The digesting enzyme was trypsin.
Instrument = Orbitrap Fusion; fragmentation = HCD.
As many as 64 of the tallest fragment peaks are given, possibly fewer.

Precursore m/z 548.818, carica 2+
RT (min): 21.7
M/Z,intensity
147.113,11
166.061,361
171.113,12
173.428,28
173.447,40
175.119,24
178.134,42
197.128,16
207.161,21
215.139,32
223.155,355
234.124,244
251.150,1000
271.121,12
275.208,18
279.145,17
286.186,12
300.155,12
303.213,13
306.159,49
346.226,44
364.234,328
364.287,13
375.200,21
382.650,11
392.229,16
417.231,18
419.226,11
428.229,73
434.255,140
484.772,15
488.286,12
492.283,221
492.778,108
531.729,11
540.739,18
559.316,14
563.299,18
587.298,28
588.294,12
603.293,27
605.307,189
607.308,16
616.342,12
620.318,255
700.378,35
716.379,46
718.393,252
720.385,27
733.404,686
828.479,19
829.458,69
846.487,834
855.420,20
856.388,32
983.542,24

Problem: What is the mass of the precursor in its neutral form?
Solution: First m/z − 1.00728, then × 2: 1095.621 Da.

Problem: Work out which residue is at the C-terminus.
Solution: Lysine, written K.

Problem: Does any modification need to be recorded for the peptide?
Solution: No, none.

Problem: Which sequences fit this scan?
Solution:
- IHILGEMRK (near certain)

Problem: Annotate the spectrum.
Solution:
251.150	b2
846.487	y7
733.404	y6
223.155	a2
364.234	b3
620.318	y5
434.255	y3
829.458	y7-NH3
716.379	y6-NH3
346.226	b3-H2O
603.293	y5-NH3
983.542	y8
828.479	y7-H2O
563.299	y4
417.231	y3-NH3
303.213	y2
286.186	y2-NH3
171.113	internal LG
300.155	internal LGE
147.113	y1

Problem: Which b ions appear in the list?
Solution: b2 and b3.

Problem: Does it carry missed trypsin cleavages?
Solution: missed=1; after R8.

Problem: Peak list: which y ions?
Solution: y1, y2, y3, y4, y5, y6, y7 and y8.